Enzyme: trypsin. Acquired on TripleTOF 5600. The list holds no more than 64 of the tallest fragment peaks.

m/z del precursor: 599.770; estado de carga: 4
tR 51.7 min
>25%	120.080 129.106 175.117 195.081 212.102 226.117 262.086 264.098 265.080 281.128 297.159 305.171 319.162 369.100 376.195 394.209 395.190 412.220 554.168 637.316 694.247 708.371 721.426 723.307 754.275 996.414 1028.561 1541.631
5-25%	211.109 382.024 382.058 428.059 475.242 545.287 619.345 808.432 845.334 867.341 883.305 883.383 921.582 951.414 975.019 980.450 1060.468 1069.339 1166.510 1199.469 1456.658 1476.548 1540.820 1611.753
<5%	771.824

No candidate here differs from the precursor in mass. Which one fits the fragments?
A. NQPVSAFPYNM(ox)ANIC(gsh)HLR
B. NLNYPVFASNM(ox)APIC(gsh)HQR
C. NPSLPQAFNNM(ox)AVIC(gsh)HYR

NPSLPQAFNNM(ox)AVIC(gsh)HYR, candidate C. The counts of b and y ions that match are 2 for A, 1 for B and 9 for C.

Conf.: 90%
Assignments: 120.080 Imm-F; 175.117 y_1; 212.102 b_2; 281.128 b_3-H2O; 297.159 internal PQA; 394.209 b_4-H2O; 395.190 b_4-NH3; 412.220 b_4; 475.242 y_3; 708.371 b_7; 883.305 y_4; 996.414 y_5; 1166.510 y_7; 1541.631 y_10